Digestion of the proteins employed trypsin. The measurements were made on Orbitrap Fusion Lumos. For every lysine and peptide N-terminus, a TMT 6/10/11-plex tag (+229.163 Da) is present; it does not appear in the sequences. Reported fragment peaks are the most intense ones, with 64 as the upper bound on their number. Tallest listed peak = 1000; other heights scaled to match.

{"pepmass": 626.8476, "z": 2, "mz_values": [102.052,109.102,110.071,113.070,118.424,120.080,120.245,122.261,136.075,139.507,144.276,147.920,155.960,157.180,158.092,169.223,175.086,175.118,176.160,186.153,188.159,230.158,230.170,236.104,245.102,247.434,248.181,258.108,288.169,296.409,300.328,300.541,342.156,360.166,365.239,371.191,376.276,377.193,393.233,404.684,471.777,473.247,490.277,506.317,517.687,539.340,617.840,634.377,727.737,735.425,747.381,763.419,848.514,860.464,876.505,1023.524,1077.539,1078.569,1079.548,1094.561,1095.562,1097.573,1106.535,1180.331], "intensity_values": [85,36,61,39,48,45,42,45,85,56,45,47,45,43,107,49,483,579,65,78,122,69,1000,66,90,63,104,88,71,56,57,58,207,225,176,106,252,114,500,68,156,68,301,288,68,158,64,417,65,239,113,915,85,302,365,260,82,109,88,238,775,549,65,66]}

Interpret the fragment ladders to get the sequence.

Neutral mass 1251.681 Da (precursor m/z 626.8476, 2+).

Series: y; read from: C-terminus; start: water plus a proton (19.018):
y1 175.118: +156.100 = R
y? 377.193: +202.075 = tentatively A + M, or C + V, or D + S, order unknown
y? 490.277: +113.084 = L/I
y? 747.381: +257.104 = tentatively A + W, or E + Q, order unknown
y? 860.464: +113.083 = L/I
Delta mass, final y ion to intact peptide (MH+): 392.22 = Y with the terminal +229.16

The b ladder begins at 1.007 (a proton) and is read from the N-terminus:
b1 393.233: +392.226 = Y with the terminal +229.16
b2 506.317: +113.084 = L/I
b3 634.377: +128.060 = Q
b4 763.419: +129.042 = E
b5 876.505: +113.086 = L/I
b? 1078.569: +202.064 = tentatively A + M, or C + V, or D + S, order unknown
MH+ minus water minus the last b ion: 156.11 = R

The steps fix YLQEL(202.064 Da)R, where a mass stands for residues that they leave open. L = Leu or Ile.

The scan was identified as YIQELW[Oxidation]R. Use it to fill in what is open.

Gap 202.064 -> W[Oxidation] (202.074)
Calculated mass 1251.681 Da; observed 1251.681 Da.

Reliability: 0.90
Identified fragments: 175.12 [y(1)]; 377.19 [y(2)]; 490.28 [y(3)]; 747.38 [y(5)]; 860.46 [y(6)]; 393.23 [b(1)]; 506.32 [b(2)]; 634.38 [b(3)]; 763.42 [b(4)]; 876.51 [b(5)]; 1078.57 [b(6)]; 158.09 [y(1)-NH3]; 360.17 [y(2)-NH3]; 473.25 [y(3)-NH3]; 365.24 [a(1)]; 735.43 [a(4)]; 848.51 [a(5)]; 617.84 [p-H2O^2+]; 258.11 [int QE]; 371.19 [int IQE]; 136.08 [Imm-Y]; 230.17 [cleaved tag]